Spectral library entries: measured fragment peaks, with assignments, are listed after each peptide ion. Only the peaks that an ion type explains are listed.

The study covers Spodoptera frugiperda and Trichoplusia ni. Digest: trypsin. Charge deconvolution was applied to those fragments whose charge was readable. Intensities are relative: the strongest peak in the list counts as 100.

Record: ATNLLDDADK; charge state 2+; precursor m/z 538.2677
{129.102, 41} (y1-18)
{130.086, 24} (y1-17)
{145.097, 67} (a2)
{147.113, 48} (y1)
{155.081, 33} (b2-18)
{173.092, 40} (b2)
{187.071, 9} (internal DA)
{198.087, 8} (internal TN-18)
{200.139, 56} (internal NL-28)
{216.098, 22} (internal TN)
{228.134, 24} (internal NL)
{229.118, 8} (internal LD)
{231.061, 10} (internal DD)
{244.129, 7} (y2-18)
{262.140, 46} (y2)
{269.124, 34} (b3-18)
{287.135, 29} (b3)
{302.098, 15} (internal DDA)
{333.177, 49} (y3)
{341.218, 9} (internal NLL)
{344.145, 16} (internal LDD)
{415.182, 9} (internal LDDA)
{417.124, 11} (internal DDAD)
{448.204, 52} (y4)
{563.230, 79} (y5)
{676.314, 100} (y6)
{789.398, 35} (y7)
{886.415, 16} (y8-17)
{903.441, 34} (y8)
Confidence in the match: 0.99

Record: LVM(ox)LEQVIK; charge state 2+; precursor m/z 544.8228
{129.102, 100} (y1-18)
{130.087, 44} (y1-17)
{147.113, 65} (y1)
{185.165, 94} (a2)
{213.160, 28} (b2)
{244.166, 17} (y4(2+))
{729.454, 15} (y6)
{812.490, 34} (y7-64)
{876.485, 21} (y7)
Confidence in the match: 0.99

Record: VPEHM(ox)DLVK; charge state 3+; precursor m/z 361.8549
{110.072, 70} (imm H)
{129.102, 73} (y1-18)
{130.086, 91} (y1-17)
{147.113, 97} (y1)
{169.134, 6} (a2)
{197.129, 5} (b2)
{246.181, 24} (y2)
{359.265, 18} (y3)
{364.161, 21} (internal PEH)
{376.154, 11} (internal M(ox)DL)
{400.128, 14} (internal HM(ox)D)
{474.292, 15} (y4)
{513.214, 11} (internal HM(ox)DL)
{557.329, 26} (y5-64)
{621.326, 12} (y5)
{626.223, 100} (internal PEHM(ox)D)
{694.388, 57} (y6-64)
{739.305, 32} (internal PEHM(ox)DL)
{758.385, 31} (y6)
{774.375, 5} (b7-64)
{823.429, 21} (y7-64)
{869.417, 13} (y7-18)
{887.426, 8} (y7)
{920.483, 46} (y8-64)
{984.480, 20} (y8)
Confidence in the match: 0.99

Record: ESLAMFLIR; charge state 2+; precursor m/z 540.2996
{120.081, 25} (imm F)
{157.133, 9} (internal LA-28)
{158.092, 7} (y1-17)
{173.129, 11} (internal SL-28)
{175.090, 6} (internal AM-28)
{175.119, 53} (y1)
{185.128, 8} (internal LA)
{189.087, 18} (a2)
{199.071, 30} (b2-18)
{199.180, 9} (internal LI-28)
{201.123, 7} (internal SL)
{203.085, 6} (internal AM)
{217.082, 16} (b2)
{227.176, 4} (internal LI)
{233.164, 5} (internal FL-28)
{251.122, 5} (internal MF-28)
{261.159, 8} (internal FL)
{271.176, 15} (y2-17)
{279.116, 10} (internal MF)
{288.203, 17} (y2)
{312.155, 47} (b3-18)
{330.165, 6} (b3)
{350.152, 10} (internal AMF)
{383.191, 29} (b4-18)
{384.263, 8} (y3-17)
{392.200, 9} (internal MFL)
{401.287, 29} (y3)
{463.237, 7} (internal LAMF)
{514.231, 3} (b5-18)
{531.330, 6} (y4-17)
{548.355, 83} (y4)
{662.369, 3} (y5-17)
{679.395, 95} (y5)
{750.432, 100} (y6)
{863.517, 26} (y7)
{950.548, 7} (y8)
Confidence in the match: 0.99